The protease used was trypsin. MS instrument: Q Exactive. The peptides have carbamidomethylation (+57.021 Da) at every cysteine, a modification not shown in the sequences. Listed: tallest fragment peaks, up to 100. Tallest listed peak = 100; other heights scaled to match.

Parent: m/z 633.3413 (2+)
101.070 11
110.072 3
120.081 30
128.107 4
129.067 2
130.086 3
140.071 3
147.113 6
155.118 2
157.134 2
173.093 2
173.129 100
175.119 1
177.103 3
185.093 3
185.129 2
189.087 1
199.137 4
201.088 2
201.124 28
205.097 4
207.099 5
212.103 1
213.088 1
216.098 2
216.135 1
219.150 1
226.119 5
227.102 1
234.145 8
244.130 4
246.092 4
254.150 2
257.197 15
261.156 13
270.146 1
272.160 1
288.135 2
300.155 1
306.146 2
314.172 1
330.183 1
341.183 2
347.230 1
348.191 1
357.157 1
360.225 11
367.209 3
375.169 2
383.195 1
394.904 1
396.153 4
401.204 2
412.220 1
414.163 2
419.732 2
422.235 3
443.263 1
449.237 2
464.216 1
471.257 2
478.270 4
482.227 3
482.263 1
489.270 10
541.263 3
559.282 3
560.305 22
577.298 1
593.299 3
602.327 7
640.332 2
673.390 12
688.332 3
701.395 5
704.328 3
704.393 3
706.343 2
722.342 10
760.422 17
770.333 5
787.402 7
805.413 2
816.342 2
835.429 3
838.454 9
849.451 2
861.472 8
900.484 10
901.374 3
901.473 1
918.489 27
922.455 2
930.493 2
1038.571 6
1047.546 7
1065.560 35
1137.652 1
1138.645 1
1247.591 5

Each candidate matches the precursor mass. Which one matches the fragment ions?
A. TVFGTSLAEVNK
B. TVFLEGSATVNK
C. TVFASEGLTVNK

Best fit: A
Per candidate, the matched b and y ions number 13 for A, 8 for B and 9 for C.

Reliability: 99%
Peaks accounted for:
120.081  immonium F
130.086  y1-NH3
147.113  y1
157.134  int LA-CO
173.093  int AE-CO
173.129  a2
177.103  int FG-CO
185.129  int LA
189.087  int TS
201.088  int AE
201.124  b2
205.097  int FG
244.130  y2-NH3
254.150  int SLA-H2O
261.156  y2
272.160  int SLA
288.135  int FGT-H2O
300.155  int AEV
306.146  int FGT
314.172  int LAE
330.183  b3-H2O
348.191  b3
360.225  y3
401.204  int SLAE
422.235  y8-H2O++
471.257  y4-H2O
489.270  y4
560.305  y5
593.299  b6
673.390  y6
760.422  y7
861.472  y8
900.484  y9-H2O
901.473  y9-NH3
918.489  y9
1047.546  y10-H2O
1065.560  y10
Further peaks fit a co-eluting peptide: KSQVFSTAADGQTAVSIHVLQGER, charge 4, m/z 633.08; its peaks: y1 175.119, b2 216.135, b4 443.263, y5 602.327, y6 701.395, y7 838.454, b8 849.451, y9 1038.571